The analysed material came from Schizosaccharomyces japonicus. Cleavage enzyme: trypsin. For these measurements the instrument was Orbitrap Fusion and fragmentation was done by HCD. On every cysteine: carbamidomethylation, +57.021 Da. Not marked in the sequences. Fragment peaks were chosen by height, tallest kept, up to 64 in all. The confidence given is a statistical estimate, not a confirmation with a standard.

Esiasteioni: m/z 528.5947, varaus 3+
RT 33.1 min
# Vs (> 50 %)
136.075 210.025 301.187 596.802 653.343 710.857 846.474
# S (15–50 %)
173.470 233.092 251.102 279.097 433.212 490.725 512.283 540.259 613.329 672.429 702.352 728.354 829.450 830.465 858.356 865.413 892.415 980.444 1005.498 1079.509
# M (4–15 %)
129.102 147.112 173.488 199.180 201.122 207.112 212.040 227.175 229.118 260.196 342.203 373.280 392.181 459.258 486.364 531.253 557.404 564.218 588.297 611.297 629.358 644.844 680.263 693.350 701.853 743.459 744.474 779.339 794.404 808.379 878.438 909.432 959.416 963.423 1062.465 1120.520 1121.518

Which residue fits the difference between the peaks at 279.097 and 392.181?
Gap: 113.084 | Match: leucine or isoleucine (L/I) | Residue mass: 113.084

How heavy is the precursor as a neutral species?
Applying (m/z − 1.00728) × 3 yields 1582.762 Da.

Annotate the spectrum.
  147.112 y1 +K
  301.187 y3 +PG
  512.283 y5 +PN
  613.329 y6 +T
  728.354 y7 +D
  865.413 y8 +H
  433.212 y8 2+
  980.444 y9 +D
  490.725 y9 2+
  1079.509 y10 +V
  540.259 y10 2+
  596.802 y11 2+ +L
  653.343 y12 2+ +L
  710.857 y13 2+ +D
  279.097 b2 +YD
  392.181 b3 +L
  129.102 y1-H2O
  963.423 y9-NH3
  531.253 y10-H2O 2+
  701.853 y13-H2O 2+
  251.102 a2
  199.180 internal LL-CO
  201.122 internal DL-CO
  227.175 internal LL
  229.118 internal DL
  342.203 internal DLL
  136.075 imm(Y)
  702.352 y13-H2O 2+ M+1

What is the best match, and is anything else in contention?
YDLLVDHDTPNPGK
Confidence: confident, 99%